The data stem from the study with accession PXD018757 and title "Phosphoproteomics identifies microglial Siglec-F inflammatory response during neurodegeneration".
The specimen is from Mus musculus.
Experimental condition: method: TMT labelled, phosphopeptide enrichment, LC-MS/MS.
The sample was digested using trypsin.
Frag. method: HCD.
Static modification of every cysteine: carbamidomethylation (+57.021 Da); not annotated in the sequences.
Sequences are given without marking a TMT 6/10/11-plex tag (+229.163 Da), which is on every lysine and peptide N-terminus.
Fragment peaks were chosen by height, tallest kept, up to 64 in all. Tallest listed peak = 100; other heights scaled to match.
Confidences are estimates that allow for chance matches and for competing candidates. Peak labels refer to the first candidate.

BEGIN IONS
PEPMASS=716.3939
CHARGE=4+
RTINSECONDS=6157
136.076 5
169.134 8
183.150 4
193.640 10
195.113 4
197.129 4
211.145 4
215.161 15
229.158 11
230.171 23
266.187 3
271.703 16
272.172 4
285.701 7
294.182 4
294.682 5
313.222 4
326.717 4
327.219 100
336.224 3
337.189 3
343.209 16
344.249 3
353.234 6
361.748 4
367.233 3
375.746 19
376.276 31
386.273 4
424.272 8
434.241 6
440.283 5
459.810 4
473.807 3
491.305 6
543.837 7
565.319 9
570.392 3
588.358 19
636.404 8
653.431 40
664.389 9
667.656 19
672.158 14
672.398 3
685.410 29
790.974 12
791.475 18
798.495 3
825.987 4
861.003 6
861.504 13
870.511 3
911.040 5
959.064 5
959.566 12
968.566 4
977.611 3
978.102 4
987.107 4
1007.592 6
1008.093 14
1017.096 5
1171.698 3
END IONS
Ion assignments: y1+ (376.276), y2+ (491.305), y3+ (588.358), y3++ (294.682), y4+ (685.410), y4++ (343.209), y5+ (798.495), y8+ (1171.698), y12++ (790.974), b1+ (386.273), b1++ (193.640), b2++ (229.158), b3+ (570.392), b3++ (285.701), y14-H3PO4++ (861.003), y16-H3PO4++ (959.064), y17-H3PO4++ (1007.592), b2-NH3+ (440.283), b4-H3PO4+ (653.431), b4-H3PO4++ (327.219), b5-H3PO4++ (375.746), b6-H3PO4++ (424.272), b7-H3PO4++ (473.807), internal-PV-CO (169.134), internal-PL-CO (183.150), internal-PP (195.113), internal-PV (197.129), internal-PL (211.145), internal-PPV (294.182), imm(Y) (136.076), tag ion (230.171), y12++ M+1 (791.475), y16-H3PO4++ M+1 (959.566)
Proposed peptide: RAIT[Phospho]PPVAS[Phospho]PVGRPLYLPPDK - 0.99
Molecular formula: C120[13C]8H212N30[15N]2O37P2
Precursor error: +3.1 ppm
Species: Mus musculus
Observed mass: 2861.546 Da
Residues the ladder does not order: T4-S9, P10-R13, P14-Y16